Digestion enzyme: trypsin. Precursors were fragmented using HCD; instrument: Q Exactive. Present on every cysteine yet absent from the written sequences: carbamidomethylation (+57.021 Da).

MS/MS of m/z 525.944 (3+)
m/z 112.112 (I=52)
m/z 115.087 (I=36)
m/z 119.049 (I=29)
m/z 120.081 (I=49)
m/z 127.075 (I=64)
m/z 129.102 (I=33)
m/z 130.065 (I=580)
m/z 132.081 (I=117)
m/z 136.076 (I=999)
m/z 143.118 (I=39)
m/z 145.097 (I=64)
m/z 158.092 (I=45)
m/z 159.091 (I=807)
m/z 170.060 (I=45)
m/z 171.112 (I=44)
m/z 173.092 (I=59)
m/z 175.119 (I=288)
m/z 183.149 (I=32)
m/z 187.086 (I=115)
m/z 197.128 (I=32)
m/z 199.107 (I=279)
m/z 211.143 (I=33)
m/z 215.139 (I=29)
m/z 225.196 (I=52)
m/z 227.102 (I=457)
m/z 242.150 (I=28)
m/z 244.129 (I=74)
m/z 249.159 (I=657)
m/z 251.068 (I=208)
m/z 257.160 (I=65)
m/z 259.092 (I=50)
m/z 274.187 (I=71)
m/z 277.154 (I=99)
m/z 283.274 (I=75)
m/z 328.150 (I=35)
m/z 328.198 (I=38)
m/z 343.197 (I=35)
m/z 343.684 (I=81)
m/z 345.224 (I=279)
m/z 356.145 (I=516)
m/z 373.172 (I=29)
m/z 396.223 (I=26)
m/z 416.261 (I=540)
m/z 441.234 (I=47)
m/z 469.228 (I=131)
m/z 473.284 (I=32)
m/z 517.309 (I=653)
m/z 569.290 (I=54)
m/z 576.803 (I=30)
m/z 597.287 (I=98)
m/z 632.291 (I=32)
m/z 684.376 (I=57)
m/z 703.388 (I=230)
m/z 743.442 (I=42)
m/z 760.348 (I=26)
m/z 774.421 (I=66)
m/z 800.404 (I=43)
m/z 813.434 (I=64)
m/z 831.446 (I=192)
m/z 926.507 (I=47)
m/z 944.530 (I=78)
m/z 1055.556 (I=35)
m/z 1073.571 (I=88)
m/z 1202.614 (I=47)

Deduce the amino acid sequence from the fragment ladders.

Charge 3+ and m/z 525.944 put the neutral mass of the precursor at 1574.810 Da.

y ladder, starting at 19.018 for water plus a proton, read from the C-terminus:
y1 175.119: +156.101 = R
y2 274.187: +99.068 = V
y3 345.224: +71.037 = A
y4 416.261: +71.037 = A
y5 517.309: +101.048 = T
y6 703.388: +186.079 = W
y7 774.421: +71.033 = A
y8 831.446: +57.025 = G
y9 944.530: +113.084 = L/I
y10 1073.571: +129.041 = E
y11 1202.614: +129.043 = E
Going from the last y ion to the whole peptide (MH+): 373.20 = residues not identified by this step

b ions in order from the N-terminus, measured from a proton (1.007):
b2 277.154: +276.147 = perhaps L/I + Y (order unknown)
b? 632.291: +355.137 = residues not identified by this step

b 277.154 plus y 1202.614 differs from the neutral mass plus two protons by 97.06 = P

What the steps support is <276.147>PEELGAWTAAVR; they leave the rest open. Each L may be isoleucine.

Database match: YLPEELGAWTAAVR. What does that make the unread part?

YL weighs 276.147, for the gap of 276.147.
Whole peptide: calculated 1574.809 Da, measured 1574.810.

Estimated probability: 99%
Fragment assignments: imm. Y = 136.08; imm. W = 159.09; a2 = 249.16; y5 = 517.31; y4 = 416.26; int PEE = 356.15; int PE = 227.10; y1 = 175.12; int PE-CO = 199.11; y3 = 345.22; y6 = 703.39; y8 = 831.45; int LPEE = 469.23; b2 = 277.15; int PEELGA = 597.29; y10 = 1073.57; y6-NH3 2+ = 343.68; y9 = 944.53; int TAA = 244.13; y2 = 274.19; y7 = 774.42; y2-NH3 = 257.16; int TA-CO = 145.10; y8-H2O = 813.43; int TA = 173.09; int EE = 259.09; y11 = 1202.61; y1-NH3 = 158.09; int LG = 171.11; int LG-CO = 143.12; y3-NH3 = 328.20; y10-H2O = 1055.56; int TAAV = 343.20; int LP = 211.14; b5 = 632.29; int LP-CO = 183.15; int LGA = 242.15